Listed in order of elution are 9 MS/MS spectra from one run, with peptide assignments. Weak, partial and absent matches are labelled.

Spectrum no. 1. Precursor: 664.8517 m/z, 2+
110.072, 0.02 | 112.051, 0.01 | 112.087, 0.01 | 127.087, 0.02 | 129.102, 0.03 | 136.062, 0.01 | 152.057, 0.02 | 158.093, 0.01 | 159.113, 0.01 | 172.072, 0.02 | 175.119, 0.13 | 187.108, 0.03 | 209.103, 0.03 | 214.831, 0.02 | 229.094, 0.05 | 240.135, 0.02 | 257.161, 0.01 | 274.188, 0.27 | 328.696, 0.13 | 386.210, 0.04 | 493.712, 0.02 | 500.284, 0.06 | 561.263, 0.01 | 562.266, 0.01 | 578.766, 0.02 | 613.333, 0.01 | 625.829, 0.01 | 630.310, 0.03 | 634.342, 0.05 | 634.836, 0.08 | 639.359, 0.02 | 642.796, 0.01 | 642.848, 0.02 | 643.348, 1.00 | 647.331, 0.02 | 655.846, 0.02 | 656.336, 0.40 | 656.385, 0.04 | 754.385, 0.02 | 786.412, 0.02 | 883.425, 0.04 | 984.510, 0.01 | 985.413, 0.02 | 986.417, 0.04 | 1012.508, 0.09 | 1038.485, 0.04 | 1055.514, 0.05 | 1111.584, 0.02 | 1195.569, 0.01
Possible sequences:
#1 VSAK(carb)EDRPEVR | 0.80
#2 (carb)-VSAKEDRPEVR | 0.10
Neutral mass: 1327.689 Da
Identified fragments for the first candidate:
112.087 imm(R-NH3)
158.093 y1-NH3
159.113 a2
175.119 y1
187.108 b2
240.135 b3-H2O
257.161 y2-NH3
274.188 y2
328.696 y5^2+
386.210 y6^2+
500.284 y4
639.359 y5-NH3
655.846 prec-H2O^2+
656.336 prec-NH3^2+
656.385 y5
754.385 y6-NH3
883.425 y7-NH3
1038.485 b9-NH3
1055.514 b9

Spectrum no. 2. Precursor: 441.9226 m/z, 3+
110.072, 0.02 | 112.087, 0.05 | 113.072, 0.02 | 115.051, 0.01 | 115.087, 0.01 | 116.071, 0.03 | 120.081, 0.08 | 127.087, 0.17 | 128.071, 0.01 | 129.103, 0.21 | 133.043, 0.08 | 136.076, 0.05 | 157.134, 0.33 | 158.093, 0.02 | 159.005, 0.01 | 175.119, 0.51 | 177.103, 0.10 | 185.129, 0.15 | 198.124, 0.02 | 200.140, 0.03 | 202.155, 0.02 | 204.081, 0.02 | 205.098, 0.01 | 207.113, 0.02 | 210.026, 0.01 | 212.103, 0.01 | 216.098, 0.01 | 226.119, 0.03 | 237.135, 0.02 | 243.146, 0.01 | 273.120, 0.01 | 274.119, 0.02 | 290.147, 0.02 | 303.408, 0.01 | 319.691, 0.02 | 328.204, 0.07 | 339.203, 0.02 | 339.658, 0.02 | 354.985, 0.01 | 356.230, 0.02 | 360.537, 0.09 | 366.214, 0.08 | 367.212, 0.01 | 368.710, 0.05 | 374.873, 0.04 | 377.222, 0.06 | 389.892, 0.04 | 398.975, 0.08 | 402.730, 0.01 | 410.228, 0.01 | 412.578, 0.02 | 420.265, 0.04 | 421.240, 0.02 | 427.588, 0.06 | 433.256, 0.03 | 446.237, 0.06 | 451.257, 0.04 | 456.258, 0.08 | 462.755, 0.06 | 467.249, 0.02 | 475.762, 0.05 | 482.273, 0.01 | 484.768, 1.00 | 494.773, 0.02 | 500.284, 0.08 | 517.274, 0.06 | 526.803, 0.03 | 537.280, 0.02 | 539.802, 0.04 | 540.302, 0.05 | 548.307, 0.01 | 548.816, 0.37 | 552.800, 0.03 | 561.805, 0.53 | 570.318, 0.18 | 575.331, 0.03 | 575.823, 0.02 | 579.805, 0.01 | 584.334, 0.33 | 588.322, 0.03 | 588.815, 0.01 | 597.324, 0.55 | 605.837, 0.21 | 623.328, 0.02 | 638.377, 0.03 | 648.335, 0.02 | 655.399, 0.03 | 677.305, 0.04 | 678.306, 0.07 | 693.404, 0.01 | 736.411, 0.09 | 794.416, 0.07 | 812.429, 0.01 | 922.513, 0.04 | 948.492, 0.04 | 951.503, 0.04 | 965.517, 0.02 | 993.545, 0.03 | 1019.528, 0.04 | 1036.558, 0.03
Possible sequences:
#1 LAK(carb)GGTPRPLDR | 0.90
Calculated mass: 1322.7419 Da | Cleavages seen: 8 of 11 | Neutral mass: 1322.746 Da | Residues the ladder does not order: G5-T6, P7-R8, P9-L10
Identified fragments:
112.087 imm(R-NH3)
115.051 int GG
157.134 a2
158.093 y1-NH3
175.119 y1
185.129 b2
198.124 b4-H2O^2+
216.098 int GGT
243.146 int AK(carb)
273.120 y2-NH3
290.147 y2
319.691 y5-H2O^2+
339.203 b3-NH3
356.230 b3
368.710 y6-NH3^2+
377.222 y6^2+
456.258 y8^2+
475.762 y9-H2O^2+
482.273 y4-H2O
484.768 y9^2+
500.284 y4
561.805 y10-NH3^2+
570.318 y10^2+
597.324 y11-NH3^2+
605.837 y11^2+
638.377 y5-H2O
736.411 y6-NH3
951.503 y9-NH3

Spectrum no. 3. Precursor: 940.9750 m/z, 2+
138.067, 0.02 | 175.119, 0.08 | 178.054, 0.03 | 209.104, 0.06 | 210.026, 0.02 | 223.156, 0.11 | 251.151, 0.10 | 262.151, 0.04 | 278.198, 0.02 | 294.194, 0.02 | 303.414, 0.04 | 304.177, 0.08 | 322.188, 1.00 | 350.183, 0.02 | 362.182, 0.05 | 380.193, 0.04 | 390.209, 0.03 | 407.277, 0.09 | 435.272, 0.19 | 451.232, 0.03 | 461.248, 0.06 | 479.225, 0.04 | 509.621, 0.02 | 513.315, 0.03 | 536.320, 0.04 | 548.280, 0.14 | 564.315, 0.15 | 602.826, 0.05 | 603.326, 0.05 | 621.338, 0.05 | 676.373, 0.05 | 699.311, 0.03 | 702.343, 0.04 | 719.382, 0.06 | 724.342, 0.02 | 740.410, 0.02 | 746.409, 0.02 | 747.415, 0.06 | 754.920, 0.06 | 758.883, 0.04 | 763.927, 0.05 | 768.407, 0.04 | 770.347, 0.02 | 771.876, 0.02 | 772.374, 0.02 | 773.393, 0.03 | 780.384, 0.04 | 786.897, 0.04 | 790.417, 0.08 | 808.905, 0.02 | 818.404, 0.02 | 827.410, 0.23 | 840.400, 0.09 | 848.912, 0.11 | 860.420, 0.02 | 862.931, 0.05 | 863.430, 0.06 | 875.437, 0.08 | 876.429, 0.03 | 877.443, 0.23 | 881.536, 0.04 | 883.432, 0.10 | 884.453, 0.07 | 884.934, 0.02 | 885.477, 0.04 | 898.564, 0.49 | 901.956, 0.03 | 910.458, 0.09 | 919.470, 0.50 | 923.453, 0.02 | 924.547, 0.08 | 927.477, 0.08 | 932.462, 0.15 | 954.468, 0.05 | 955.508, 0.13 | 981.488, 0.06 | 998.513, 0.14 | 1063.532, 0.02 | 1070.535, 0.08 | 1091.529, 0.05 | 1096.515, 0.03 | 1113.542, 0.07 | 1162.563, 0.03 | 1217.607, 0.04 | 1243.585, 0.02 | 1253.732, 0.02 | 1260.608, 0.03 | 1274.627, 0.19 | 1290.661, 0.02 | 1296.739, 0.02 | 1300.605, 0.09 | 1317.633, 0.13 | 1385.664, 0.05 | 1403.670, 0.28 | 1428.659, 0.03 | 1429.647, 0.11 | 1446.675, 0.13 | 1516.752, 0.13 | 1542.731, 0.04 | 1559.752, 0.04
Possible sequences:
#1 LAHIEGFDAHAK(carb)SAQSR | 0.90
Calculated mass: 1879.9289 Da | Cleavages seen: 15 of 16 | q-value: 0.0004 | Neutral mass: 1879.935 Da | Residues the ladder does not order: L1-A2
Identified fragments:
175.119 y1
209.104 int AH
223.156 int HI-CO
251.151 int HI
262.151 y2
294.194 a3
304.177 b3-H2O
322.188 b3
362.182 int HIE-H2O
380.193 int HIE
390.209 y3
407.277 a4
435.272 b4
451.232 int AHIE
461.248 y4
536.320 a5
548.280 y5
564.315 b5
603.326 b6-H2O
621.338 b6
719.382 y6
740.410 a7
768.407 b7
771.876 y14-NH3^2+
772.374 y14-NH3^2+ isotope
773.393 y7-NH3
780.384 y14^2+
790.417 y7
840.400 y15-NH3^2+
848.912 y15^2+
883.432 b8
910.458 y8-NH3
927.477 y8
932.462 prec-NH3^2+
954.468 b9
981.488 y9-NH3
998.513 y9
1063.532 a10
1091.529 b10
1096.515 y10-NH3
1113.542 y10
1162.563 b11
1243.585 y11-NH3
1260.608 y11
1300.605 y12-NH3
1317.633 y12
1403.670 b13-NH3
1428.659 y13-H2O
1429.647 y13-NH3
1446.675 y13
1542.731 y14-NH3
1559.752 y14

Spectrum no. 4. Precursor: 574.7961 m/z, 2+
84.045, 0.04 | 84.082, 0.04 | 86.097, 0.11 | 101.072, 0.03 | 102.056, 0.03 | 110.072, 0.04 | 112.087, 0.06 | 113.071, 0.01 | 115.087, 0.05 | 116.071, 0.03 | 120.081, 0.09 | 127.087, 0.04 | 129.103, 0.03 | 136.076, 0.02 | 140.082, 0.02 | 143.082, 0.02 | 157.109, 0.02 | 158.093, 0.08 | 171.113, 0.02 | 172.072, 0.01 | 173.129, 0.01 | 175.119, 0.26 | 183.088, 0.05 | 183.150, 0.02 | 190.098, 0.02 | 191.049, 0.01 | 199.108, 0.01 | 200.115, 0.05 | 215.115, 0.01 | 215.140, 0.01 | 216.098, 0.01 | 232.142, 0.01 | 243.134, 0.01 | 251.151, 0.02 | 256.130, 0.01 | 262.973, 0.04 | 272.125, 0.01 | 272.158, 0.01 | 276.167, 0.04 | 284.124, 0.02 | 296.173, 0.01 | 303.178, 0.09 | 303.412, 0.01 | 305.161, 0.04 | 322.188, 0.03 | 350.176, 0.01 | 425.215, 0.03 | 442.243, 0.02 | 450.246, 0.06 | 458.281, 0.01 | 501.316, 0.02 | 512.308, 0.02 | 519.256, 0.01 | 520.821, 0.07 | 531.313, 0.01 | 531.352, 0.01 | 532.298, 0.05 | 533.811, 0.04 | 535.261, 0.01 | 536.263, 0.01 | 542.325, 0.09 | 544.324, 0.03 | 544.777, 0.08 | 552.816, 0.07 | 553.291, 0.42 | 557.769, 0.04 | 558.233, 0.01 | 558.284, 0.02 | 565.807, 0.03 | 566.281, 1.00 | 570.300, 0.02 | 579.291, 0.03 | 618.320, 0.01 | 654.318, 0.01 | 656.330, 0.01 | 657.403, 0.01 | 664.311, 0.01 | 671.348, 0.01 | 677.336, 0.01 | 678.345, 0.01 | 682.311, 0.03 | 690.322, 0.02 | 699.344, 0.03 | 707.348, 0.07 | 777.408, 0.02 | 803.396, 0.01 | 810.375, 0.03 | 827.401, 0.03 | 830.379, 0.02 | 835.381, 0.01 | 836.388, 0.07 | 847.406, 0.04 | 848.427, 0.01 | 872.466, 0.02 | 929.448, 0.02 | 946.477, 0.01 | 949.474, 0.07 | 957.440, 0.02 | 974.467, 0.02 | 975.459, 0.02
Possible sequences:
#1 (carb)-RLEQEQFR | 0.85
#2 something else | 0.15
Calculated mass: 1147.5734 Da | Cleavages seen: 7 of 7 | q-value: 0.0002 | Neutral mass: 1147.578 Da | Residues the ladder does not order: none
Identified fragments:
84.045 imm(E-H2O)
86.097 imm(L/I)
101.072 imm(Q)
102.056 imm(E)
112.087 imm(R-NH3)
120.081 imm(F)
157.109 y1-H2O
158.093 y1-NH3
175.119 y1
200.115 b1
215.140 int LE-CO
243.134 int LE
296.173 b2-NH3
305.161 y2-NH3
322.188 y2
350.176 b5^2+
425.215 b3-NH3
442.243 b3
450.246 y3
566.281 prec-NH3^2+
570.300 b4
579.291 y4
671.348 a5
682.311 b5-NH3
690.322 y5-NH3
699.344 b5
707.348 y5
810.375 b6-NH3
827.401 b6
836.388 y6
946.477 a7
949.474 y7
957.440 b7-NH3
974.467 b7

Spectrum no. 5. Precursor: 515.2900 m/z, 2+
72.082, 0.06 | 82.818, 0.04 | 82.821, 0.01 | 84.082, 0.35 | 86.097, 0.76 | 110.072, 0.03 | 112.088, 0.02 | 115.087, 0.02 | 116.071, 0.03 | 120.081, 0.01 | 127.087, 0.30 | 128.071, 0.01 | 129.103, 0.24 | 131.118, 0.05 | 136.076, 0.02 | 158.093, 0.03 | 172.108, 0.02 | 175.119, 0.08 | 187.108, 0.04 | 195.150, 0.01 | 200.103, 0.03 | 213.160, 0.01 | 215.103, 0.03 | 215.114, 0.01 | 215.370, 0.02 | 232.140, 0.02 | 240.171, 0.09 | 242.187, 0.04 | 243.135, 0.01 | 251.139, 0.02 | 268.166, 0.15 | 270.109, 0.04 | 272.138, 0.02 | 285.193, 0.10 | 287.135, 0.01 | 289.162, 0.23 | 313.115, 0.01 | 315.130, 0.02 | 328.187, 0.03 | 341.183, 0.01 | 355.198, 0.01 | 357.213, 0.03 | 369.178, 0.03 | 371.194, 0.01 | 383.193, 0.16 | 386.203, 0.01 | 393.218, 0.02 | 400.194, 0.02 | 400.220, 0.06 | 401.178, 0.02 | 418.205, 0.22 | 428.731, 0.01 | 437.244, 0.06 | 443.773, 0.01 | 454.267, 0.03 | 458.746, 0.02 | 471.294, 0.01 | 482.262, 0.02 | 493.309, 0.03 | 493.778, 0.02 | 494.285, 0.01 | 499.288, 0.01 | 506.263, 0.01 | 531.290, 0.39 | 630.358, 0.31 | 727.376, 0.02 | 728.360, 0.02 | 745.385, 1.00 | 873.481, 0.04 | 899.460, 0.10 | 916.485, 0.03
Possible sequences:
#1 LK(carb)DVLEGGR | 0.85
#2 something else | 0.15
Calculated mass: 1028.5615 Da | Cleavages seen: 8 of 8 | Neutral mass: 1028.565 Da | Residues the ladder does not order: none
Identified fragments:
72.082 imm(V)
86.097 imm(L/I)
112.088 imm(R-NH3)
158.093 y1-NH3
175.119 y1
187.108 int DV-CO
213.160 int VL
215.103 int DV
215.114 y2-NH3
232.140 y2
243.135 int LE
268.166 b2-NH3
272.138 y3-NH3
285.193 b2
287.135 int K(carb)D
289.162 y3
328.187 int DVL
383.193 b3-NH3
386.203 int K(carb)DV
400.194 y4-H2O
400.220 b3
401.178 y4-NH3
418.205 y4
458.746 y8^2+
471.294 a4
482.262 b4-NH3
499.288 b4
531.290 y5
630.358 y6
727.376 y7-H2O
728.360 y7-NH3
745.385 y7
899.460 y8-NH3
916.485 y8

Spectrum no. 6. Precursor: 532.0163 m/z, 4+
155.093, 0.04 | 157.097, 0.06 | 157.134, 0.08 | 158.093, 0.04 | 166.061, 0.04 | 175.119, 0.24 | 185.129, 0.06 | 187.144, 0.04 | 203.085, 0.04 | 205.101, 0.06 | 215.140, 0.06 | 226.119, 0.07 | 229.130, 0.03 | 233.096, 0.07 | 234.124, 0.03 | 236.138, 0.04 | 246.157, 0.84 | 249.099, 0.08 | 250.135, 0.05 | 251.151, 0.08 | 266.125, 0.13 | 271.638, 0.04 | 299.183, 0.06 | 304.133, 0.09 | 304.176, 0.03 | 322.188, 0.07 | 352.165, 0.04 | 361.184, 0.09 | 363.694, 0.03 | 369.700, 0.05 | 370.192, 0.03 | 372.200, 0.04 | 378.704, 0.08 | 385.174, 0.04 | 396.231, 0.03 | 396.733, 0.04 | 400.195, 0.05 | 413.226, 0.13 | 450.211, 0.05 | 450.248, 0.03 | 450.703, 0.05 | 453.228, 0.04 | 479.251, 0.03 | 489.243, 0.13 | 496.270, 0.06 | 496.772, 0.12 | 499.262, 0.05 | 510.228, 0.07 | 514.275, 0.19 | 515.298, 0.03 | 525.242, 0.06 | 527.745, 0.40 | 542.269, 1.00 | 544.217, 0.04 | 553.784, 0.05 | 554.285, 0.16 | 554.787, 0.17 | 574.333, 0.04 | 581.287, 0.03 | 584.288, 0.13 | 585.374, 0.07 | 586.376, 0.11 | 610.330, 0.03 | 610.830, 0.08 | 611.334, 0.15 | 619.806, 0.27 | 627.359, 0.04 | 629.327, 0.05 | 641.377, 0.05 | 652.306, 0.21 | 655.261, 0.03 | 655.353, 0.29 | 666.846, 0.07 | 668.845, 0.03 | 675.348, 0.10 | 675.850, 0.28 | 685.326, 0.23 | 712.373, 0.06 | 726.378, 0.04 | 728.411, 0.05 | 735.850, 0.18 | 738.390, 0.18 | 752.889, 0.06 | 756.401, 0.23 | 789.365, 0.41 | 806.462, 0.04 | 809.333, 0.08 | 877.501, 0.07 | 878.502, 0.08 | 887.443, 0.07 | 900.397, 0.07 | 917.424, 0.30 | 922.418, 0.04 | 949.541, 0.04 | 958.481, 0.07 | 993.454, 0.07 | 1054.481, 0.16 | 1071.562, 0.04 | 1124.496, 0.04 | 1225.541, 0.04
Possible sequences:
#1 (carb)-VRNELTMAIHQHYQDAR | 0.85
#2 something else | 0.15
Calculated mass: 2124.0283 Da | Cleavages seen: 15 of 16 | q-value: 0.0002 | Neutral mass: 2124.036 Da | Residues the ladder does not order: V1-R2
Identified fragments:
157.134 int AI-CO
158.093 y1-NH3
175.119 y1
185.129 int AI
187.144 int LT-CO
203.085 int MA
205.101 int TM-CO
215.140 int LT
229.130 y2-NH3
233.096 int TM
246.157 y2
251.151 int IH
266.125 int HQ
271.638 b4^2+
299.183 b2
304.133 int TMA
322.188 int AIH
352.165 y8^3+
361.184 y3
369.700 b6-H2O^2+
370.192 b6-NH3^2+
378.704 b6^2+
400.195 int RNE
413.226 b3
450.211 y7-H2O^2+
450.248 int AIHQ
450.703 y7-NH3^2+
453.228 int MAIH
489.243 y4
514.275 a4
525.242 b4-NH3
527.745 y8^2+
542.269 b4
544.217 int HYQD
584.288 y9^2+
619.806 y10^2+
627.359 a5
652.306 y5
655.353 b5
668.845 b11^2+
685.326 y11^2+
728.411 a6
735.850 y12^2+
738.390 b6-H2O
756.401 b6
789.365 y6
887.443 b7
900.397 y7-NH3
917.424 y7
958.481 b8
1054.481 y8
1071.562 b9

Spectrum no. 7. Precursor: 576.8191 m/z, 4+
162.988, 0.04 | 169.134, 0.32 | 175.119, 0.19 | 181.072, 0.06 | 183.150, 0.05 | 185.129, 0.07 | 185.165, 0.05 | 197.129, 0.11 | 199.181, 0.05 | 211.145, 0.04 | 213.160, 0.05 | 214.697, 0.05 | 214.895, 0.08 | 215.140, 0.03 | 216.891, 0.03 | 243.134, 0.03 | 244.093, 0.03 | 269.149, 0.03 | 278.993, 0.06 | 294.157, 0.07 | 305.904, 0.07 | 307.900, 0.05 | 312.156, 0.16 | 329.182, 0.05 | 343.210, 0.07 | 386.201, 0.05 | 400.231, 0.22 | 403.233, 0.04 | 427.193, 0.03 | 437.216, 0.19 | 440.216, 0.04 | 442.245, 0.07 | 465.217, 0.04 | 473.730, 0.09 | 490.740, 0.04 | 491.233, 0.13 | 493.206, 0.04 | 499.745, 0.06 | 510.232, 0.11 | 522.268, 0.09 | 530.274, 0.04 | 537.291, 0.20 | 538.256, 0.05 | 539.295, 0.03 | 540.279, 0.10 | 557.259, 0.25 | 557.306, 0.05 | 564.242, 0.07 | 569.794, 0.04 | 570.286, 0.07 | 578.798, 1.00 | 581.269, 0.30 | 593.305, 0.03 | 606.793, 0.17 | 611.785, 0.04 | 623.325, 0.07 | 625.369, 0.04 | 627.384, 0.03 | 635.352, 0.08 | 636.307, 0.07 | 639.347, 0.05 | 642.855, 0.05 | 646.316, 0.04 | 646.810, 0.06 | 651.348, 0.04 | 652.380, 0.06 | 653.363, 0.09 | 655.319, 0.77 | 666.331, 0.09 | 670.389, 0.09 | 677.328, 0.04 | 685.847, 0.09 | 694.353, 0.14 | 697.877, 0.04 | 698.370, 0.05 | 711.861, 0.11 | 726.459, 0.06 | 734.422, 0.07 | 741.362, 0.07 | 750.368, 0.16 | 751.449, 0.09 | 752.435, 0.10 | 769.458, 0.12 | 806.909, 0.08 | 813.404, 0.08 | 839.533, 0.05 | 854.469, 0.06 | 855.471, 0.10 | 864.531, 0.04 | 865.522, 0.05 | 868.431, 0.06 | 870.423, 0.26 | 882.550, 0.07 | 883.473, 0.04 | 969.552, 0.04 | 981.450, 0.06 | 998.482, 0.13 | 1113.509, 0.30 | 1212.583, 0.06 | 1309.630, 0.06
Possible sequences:
#1 LGGTGK(carb)LVILPVDQGFEHGPAR | 0.85
#2 something else | 0.15
Calculated mass: 2303.2386 Da | Cleavages seen: 17 of 21 | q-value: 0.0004 | Neutral mass: 2303.247 Da | Residues the ladder does not order: L1-T4, P20-A21
Identified fragments:
169.134 int PV-CO
175.119 y1
183.150 int LP-CO
185.165 int LV-CO
197.129 int PV
211.145 int LP
213.160 int LV
244.093 int DQ
269.149 y5^2+
312.156 int PVD
329.182 b4
343.210 y3
386.201 b5
400.231 y4
437.216 y12^3+
440.216 int PVDQ
490.740 y9-H2O^2+
491.233 y9-NH3^2+
499.745 y9^2+
537.291 y5
539.295 b6-H2O
540.279 b6-NH3
557.259 y10^2+
557.306 b6
606.793 y11^2+
646.316 y12-H2O^2+
646.810 y12-NH3^2+
652.380 b7-H2O
653.363 b7-NH3
655.319 y12^2+
666.331 y6
670.389 b7
711.861 y13^2+
751.449 b8-H2O
752.435 b8-NH3
769.458 b8
813.404 y7
864.531 b9-H2O
865.522 b9-NH3
870.423 y8
882.550 b9
981.450 y9-NH3
998.482 y9
1113.509 y10
1212.583 y11
1309.630 y12

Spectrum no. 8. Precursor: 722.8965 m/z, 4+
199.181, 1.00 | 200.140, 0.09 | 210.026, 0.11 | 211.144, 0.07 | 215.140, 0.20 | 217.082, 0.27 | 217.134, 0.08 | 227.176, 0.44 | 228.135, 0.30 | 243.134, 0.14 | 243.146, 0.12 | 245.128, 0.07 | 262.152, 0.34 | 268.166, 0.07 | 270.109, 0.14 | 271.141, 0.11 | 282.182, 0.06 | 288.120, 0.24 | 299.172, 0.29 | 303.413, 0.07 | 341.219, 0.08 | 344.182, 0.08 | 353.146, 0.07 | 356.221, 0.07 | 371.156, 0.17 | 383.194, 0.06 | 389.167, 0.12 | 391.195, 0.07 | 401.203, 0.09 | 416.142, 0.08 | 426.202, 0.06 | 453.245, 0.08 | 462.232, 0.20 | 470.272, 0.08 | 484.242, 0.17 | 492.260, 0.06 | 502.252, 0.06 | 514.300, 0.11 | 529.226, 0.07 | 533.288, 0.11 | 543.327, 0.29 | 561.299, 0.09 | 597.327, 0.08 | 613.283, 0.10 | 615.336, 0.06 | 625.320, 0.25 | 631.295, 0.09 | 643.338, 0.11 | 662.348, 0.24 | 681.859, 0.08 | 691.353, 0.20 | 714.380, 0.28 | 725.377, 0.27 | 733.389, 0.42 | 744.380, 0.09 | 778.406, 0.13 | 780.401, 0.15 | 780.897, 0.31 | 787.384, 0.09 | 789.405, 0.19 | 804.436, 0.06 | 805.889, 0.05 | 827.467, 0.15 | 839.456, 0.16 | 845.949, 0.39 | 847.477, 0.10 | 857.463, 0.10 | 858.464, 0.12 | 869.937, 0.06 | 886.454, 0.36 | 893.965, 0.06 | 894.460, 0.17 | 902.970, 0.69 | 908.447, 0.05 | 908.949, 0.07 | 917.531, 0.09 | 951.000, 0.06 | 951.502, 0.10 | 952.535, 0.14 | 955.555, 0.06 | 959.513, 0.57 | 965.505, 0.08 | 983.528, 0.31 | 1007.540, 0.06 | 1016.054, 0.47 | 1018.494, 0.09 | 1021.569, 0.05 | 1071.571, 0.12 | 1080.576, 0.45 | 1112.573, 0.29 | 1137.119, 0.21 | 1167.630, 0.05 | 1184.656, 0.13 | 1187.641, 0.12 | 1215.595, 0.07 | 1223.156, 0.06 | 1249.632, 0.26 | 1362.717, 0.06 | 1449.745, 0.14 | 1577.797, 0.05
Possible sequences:
#1 LLTDATLELLNLQSLHEHLATVAESR at M+1 | 0.99
Calculated mass: 2886.5451 Da | Cleavages seen: 21 of 25 | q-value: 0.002 | Neutral mass: 2887.557 Da (M+1 peak) | Residues the ladder does not order: T3-D4, H18-L19, S25-R26
Identified fragments:
199.181 a2
200.140 int LN-CO
215.140 int LT
217.082 int TD
227.176 b2
228.135 int LN
243.134 int LE
262.152 y2
270.109 int TDA-H2O
288.120 int TDA
341.219 int LLN
344.182 int TLE
356.221 int LEL
389.167 int TDAT
391.195 y3
401.203 int LTDA
462.232 y4
561.299 y5
597.327 b6-H2O
615.336 b6
625.320 y11^2+
662.348 y6
681.859 y12^2+
725.377 y13^2+
733.389 y7
780.401 y14-H2O^2+
780.897 y14-NH3^2+
789.405 y14^2+
839.456 b8-H2O
845.949 y15^2+
857.463 b8
858.464 b8 isotope
893.965 y16-H2O^2+
894.460 y16-NH3^2+
902.970 y16^2+
951.000 y17-NH3^2+
951.502 y17-NH3^2+ isotope
952.535 b9-H2O
959.513 y17^2+
983.528 y9
1007.540 y18-NH3^2+
1016.054 y18^2+
1071.571 y19-H2O^2+
1080.576 y19^2+
1112.573 y10
1137.119 y20^2+
1187.641 y21^2+
1223.156 y22^2+
1249.632 y11
1362.717 y12
1449.745 y13
1577.797 y14

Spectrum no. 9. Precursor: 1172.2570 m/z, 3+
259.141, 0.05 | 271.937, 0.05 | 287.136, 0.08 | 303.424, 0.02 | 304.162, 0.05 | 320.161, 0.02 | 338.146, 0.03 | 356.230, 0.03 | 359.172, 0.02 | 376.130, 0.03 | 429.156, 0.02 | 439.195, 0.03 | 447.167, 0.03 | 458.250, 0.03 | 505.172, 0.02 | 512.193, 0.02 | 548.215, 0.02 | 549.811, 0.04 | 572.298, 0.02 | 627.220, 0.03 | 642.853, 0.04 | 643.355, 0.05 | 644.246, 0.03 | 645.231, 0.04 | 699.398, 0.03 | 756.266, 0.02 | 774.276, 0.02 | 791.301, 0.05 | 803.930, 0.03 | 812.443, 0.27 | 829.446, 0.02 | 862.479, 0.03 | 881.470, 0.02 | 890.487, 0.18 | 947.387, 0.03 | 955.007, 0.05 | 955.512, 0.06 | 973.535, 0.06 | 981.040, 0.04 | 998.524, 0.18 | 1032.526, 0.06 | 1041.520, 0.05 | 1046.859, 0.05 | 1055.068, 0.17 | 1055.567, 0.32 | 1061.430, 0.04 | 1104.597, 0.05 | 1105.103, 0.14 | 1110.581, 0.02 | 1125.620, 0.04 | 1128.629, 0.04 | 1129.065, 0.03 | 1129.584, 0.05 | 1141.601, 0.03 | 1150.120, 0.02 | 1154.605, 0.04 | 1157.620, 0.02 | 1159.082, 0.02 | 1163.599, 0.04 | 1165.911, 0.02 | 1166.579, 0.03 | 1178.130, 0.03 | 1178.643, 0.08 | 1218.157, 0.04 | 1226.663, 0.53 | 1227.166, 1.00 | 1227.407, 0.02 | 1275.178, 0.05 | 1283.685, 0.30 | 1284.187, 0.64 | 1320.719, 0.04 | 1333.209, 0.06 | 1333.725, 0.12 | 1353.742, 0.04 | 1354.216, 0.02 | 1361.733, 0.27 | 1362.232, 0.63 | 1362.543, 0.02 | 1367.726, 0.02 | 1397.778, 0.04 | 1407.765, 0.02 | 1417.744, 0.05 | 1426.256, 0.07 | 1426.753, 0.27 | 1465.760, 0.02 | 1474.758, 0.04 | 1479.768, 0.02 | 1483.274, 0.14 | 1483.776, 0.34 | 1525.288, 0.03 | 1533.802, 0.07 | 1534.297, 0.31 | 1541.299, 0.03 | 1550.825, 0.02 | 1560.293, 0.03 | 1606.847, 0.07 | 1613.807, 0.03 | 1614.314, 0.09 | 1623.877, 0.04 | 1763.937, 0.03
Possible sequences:
#1 TGGAC(cam)TNEGVNPFVLSEGVPEIWSLGLRNPWR at M+2 | 0.99
Calculated mass: 3511.7307 Da | Cleavages seen: 20 of 31 | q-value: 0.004 | Neutral mass: 3513.749 Da (M+2 peak) | Residues the ladder does not order: T1-A4, G18-V19, P20-E21, S24-R28, P30-R32
Identified fragments:
259.141 a4
287.136 b4
359.172 int NPF
376.130 int C(cam)TN
429.156 b5-H2O
447.167 b5
458.250 y3
505.172 int C(cam)TNE
548.215 b6
549.811 y9^2+
572.298 y4
642.853 y10^2+
643.355 y10^2+ isotope
644.246 b7-H2O
645.231 b7-NH3
699.398 y11^2+
774.276 b8-NH3
791.301 b8
803.930 y13-NH3^2+
812.443 y13^2+
881.470 y7-NH3
890.487 y15^2+
947.387 b10
955.007 y16^2+
955.512 y16^2+ isotope
998.524 y17^2+
1055.068 y18^2+
1055.567 y18^2+ isotope
1061.430 b11
1104.597 y19^2+
1105.103 y19^2+ isotope
1165.911 prec-NH3^3+
1178.130 y20^2+
1218.157 y21-NH3^2+
1226.663 y21^2+
1227.166 y21^2+ isotope
1275.178 y22-NH3^2+
1283.685 y22^2+
1284.187 y22^2+ isotope
1333.209 y23^2+
1361.733 y24^2+
1362.232 y24^2+ isotope
1397.778 y11
1417.744 y25-NH3^2+
1426.256 y25^2+
1426.753 y25^2+ isotope
1474.758 y26-NH3^2+
1483.274 y26^2+
1483.776 y26^2+ isotope
1525.288 y27-NH3^2+
1533.802 y27^2+
1534.297 y27^2+ isotope
1606.847 y13-NH3
1613.807 y28^2+
1614.314 y28^2+ isotope
1623.877 y13

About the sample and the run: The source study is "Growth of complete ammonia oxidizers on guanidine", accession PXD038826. Sample origin: Candidatus Nitrospira inopinata. Digestion was done with trypsin. MS instrument: Q Exactive HF | fragmentation: HCD.